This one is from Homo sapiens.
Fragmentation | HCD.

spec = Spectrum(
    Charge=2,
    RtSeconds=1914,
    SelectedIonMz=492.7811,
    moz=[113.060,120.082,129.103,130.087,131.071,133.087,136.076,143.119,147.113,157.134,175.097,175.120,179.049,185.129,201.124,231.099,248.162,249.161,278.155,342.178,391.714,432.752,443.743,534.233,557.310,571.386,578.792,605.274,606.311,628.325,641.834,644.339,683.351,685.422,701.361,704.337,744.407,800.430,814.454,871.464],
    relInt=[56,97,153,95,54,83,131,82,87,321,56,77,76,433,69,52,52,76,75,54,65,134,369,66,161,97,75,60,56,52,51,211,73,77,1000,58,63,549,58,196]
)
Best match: LAVGSGLRPD (high)
Calculated mass: 983.5400 Da
Mass error: +7.8 ppm
Matched intensity: 55%
Cleavages seen: 6 of 9
From protein: Long-chain fatty acid transport protein 3 (SLC27A3, Q5K4L6)
Organism: Homo sapiens
Order not fixed by the main ion series: G6-R8, P9-D10
Annotation: 157.13 a2 | 185.13 b2 | 231.10 y2 | 342.18 y7-H2O 2+ | 391.71 y8-H2O 2+ | 557.31 y5 | 644.34 y6 | 683.35 y7-H2O | 701.36 y7 | 800.43 y8 | 871.46 y9